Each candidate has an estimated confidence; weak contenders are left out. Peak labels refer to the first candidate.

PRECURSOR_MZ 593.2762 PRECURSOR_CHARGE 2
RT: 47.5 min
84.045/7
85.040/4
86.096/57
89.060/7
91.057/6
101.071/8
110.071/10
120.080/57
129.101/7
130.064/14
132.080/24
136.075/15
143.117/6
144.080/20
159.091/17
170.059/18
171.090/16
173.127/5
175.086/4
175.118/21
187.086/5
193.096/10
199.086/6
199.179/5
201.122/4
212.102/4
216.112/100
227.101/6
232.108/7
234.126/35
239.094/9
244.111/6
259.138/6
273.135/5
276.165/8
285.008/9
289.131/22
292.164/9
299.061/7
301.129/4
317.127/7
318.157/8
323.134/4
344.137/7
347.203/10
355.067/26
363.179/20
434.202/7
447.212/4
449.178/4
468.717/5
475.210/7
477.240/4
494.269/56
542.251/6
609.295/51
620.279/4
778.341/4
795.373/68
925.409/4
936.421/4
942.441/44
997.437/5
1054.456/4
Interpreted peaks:
175.118 → y1
276.165 → y2
347.203 → y3
494.269 → y4
609.295 → y5
795.373 → y6
942.441 → y7
259.138 → y2-17
477.240 → y4-17
778.341 → y6-17
925.409 → y7-17
216.112 → a1
363.179 → a2
449.178 → int(FWD)
120.080 → immonium F
159.091 → immonium W
Suggested sequence: (cam)-WFWDFATR
ID confidence: fairly high
Alternative assignments: none
Modifications: carbamidomethylation on the N-terminus | Elemental formula: C59H72N14O13 | Monoisotopic mass: 1184.5403 Da | Error: -2.1 ppm | Explained intensity: 50% | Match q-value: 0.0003 | Order not fixed by the main ion series: none

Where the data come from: Protein digestion was performed with trypsin. Recorded with HCD fragmentation (instrument: Q Exactive).